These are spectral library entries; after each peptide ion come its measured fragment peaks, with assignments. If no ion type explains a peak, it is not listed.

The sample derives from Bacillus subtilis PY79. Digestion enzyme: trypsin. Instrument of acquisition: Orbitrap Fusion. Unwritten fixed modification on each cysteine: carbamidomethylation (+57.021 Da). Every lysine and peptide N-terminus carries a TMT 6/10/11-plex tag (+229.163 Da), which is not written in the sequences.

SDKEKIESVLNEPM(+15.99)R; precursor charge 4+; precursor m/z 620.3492
175.119,22% y1;
230.171,53% whole tag;
355.210,29% y3-64;
432.230,12% b2;
598.297,12% y5-64;
604.354,26% precursor-64^4+;
644.389,10% b11^3+;
711.382,14% y6-64;
897.484,14% y8-64;
918.524,8% b4;
1026.524,8% y9-64;
1275.791,7% b5;
1360.880,10% a6;
1388.875,8% b6;
1517.910,53% b7;
1576.954,10% a8;
1604.952,65% b8;
1676.023,50% a9;
1704.022,78% b9;
1817.102,57% b10;
1903.154,14% a11;
1931.144,100% b11;
2042.182,14% b12-18
P(correct): 0.99

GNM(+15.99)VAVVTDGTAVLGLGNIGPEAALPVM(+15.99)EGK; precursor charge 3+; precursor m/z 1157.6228
171.113,4% int(VA);
227.103,6% int(PE);
230.171,21% whole tag;
284.125,3% int(GPE);
285.157,4% int(LGN);
298.140,10% int(PEA);
355.162,3% int(GPEA);
369.178,5% int(PEAA);
376.277,11% y1;
433.298,18% y2;
453.253,3% y6^2+;
548.272,7% b3;
562.341,10% y3;
583.342,6% b4-64;
619.347,3% a4;
645.379,17% y4-64;
647.340,12% b4;
654.379,14% b5-64;
709.377,6% y4;
718.377,31% b5;
744.448,3% y5-64;
753.448,21% b6-64;
789.452,4% a6;
817.446,81% b6;
841.500,100% y6-64;
852.516,14% b7-64;
905.498,43% y6;
916.514,69% b7;
953.564,4% b8-64;
954.583,19% y7-64;
999.552,6% b8-18;
1017.563,25% b8;
1025.621,12% y8-64;
1068.588,12% b9-64;
1089.619,4% y8;
1096.656,5% y9-64;
1132.588,11% b9;
1189.615,9% b10;
1226.663,5% b11-64;
1272.645,21% b11-18;
1290.659,14% b11;
1297.694,8% b12-64;
1322.752,10% y11-64;
1343.676,28% b12-18;
1361.697,9% b12;
1379.772,17% y12-64;
1396.764,4% b13-64;
1443.770,5% y12;
1460.763,7% b13
P(correct): 0.99

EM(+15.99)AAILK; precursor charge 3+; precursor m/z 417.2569
230.170,32% whole tag;
331.218,6% a1;
359.214,50% b1;
359.252,2% y1-17;
376.276,84% y1;
442.251,39% b2-64;
488.238,2% b2-18;
489.361,88% y2;
506.249,100% b2;
513.289,37% b3-64;
549.292,41% a3;
577.287,84% b3;
584.326,31% b4-64;
602.446,28% y3;
620.329,15% a4;
648.325,38% b4;
673.483,2% y4;
697.411,3% b5-64;
733.414,2% a5;
761.409,4% b5
P(correct): 0.99

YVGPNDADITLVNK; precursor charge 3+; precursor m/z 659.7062
187.072,3% int(DA);
187.145,13% int(IT-28);
197.129,5% int(IT-18);
215.140,10% int(IT);
230.171,40% whole tag;
312.156,8% int(DIT-18);
330.167,5% int(DIT);
365.240,6% a1;
376.277,37% y1;
393.235,33% b1;
464.309,9% a2;
472.309,2% y2-18;
473.293,11% y2-17;
490.320,100% y2;
492.304,56% b2;
549.325,75% b3;
572.363,4% y3-17;
589.389,87% y3;
646.381,3% b4;
702.473,30% y4;
803.521,28% y5;
858.423,4% b6-17;
875.442,3% b6;
916.604,2% y6;
1044.485,9% b8-17;
1061.506,7% b8;
1258.618,28% b10-17
P(correct): 0.98